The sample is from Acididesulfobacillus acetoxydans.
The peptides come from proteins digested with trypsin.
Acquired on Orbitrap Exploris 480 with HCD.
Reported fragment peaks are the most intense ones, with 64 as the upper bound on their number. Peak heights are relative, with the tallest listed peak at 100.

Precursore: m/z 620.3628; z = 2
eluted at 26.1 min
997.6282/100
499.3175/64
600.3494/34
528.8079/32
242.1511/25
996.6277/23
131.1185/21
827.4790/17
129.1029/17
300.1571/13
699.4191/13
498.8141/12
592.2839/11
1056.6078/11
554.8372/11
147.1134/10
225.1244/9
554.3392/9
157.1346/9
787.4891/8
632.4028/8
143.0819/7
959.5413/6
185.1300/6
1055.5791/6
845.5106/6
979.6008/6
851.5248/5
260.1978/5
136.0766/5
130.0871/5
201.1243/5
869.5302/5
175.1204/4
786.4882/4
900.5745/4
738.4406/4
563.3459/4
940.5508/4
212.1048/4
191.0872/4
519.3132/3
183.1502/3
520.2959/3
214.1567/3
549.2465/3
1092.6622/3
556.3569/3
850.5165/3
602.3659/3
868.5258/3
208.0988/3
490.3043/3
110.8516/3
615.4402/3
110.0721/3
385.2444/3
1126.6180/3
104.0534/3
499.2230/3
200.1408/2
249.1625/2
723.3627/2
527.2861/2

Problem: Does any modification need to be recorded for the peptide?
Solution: No, none.

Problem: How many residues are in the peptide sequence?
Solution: Length: 11 residues.

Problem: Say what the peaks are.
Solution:
mz,ion
600.3494,y5
827.4790,y7
300.1571,b3
699.4191,y6
157.1346,a2
185.1300,b2
1055.5791,y9
175.1204,y1
940.5508,y8
1126.6180,y10

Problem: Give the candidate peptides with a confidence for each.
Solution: LADIQVPSLQR (99%)
Another precursor seems to contribute: LAPNNVLTSALK [z=2] - y1 147.1134, y2 260.1978, y5 519.3132, y6 632.4028, y8 845.5106, y10 1056.6078